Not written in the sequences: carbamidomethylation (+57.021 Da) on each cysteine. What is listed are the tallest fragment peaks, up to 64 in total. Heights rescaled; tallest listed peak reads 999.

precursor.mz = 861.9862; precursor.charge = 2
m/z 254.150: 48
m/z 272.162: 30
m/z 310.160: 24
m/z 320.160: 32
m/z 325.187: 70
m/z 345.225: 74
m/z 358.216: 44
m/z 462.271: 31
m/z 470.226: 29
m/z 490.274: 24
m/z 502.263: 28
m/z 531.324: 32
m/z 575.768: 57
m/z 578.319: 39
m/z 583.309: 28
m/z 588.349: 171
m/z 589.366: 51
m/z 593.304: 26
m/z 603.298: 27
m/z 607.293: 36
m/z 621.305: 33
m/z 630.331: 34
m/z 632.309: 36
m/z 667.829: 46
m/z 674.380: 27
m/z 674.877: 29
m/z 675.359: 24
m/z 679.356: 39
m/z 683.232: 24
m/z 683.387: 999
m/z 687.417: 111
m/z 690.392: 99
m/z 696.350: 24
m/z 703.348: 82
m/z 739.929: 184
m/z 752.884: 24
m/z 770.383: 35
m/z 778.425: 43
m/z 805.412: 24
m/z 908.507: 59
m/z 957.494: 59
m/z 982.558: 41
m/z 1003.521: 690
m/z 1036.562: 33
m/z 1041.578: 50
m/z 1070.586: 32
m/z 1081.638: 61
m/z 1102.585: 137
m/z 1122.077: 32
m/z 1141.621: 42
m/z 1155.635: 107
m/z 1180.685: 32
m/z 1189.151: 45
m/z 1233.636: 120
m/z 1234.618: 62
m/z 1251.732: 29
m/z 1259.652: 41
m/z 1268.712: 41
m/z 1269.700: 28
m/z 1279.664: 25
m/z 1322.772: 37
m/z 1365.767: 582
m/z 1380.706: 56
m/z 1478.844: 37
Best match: IMIPINK(bio)VGSVGLR
Estimated confidence: 90%
PTMs: biotinylation on K7; Molecular formula: C77H135N21O19S2; Precursor error: -6.2 ppm; Share of listed intensity explained: 51%; Source protein: CarD family transcriptional regulator (BHS09_12625, A0A4Y6DDX4); Protein's organism: Myxococcus xanthus
Ion assignments: y11^2 at 683.39; y11 at 1365.77; y12^2 at 739.93; y6 at 588.35; y7 at 687.42; y9 at 1155.64; y3 at 345.23; int PIN at 325.19; y8 at 1041.58; b3 at 358.22; int PINK(bio)V at 778.43; y10 at 1268.71; y9^2 at 578.32; int PINK(bio) at 679.36; y12 at 1478.84; b7 at 1036.56; y5 at 531.32; y11-17^2 at 674.88; y11-18^2 at 674.38

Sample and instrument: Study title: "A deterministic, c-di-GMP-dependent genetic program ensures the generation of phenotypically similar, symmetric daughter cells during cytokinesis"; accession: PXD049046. Organism of origin: Myxococcus xanthus. The sample: material: cells; treatment: biotin 100 µM and cephalexin 35 µg/ml; time: 4 h; medium: 1% CTT liquid medium; extract: streptavidin enrichment of biotinylated proteins, on-bead tryptic digest. Digestion: trypsin. Instrument used: Orbitrap Exploris 480. Fragmentation used: HCD.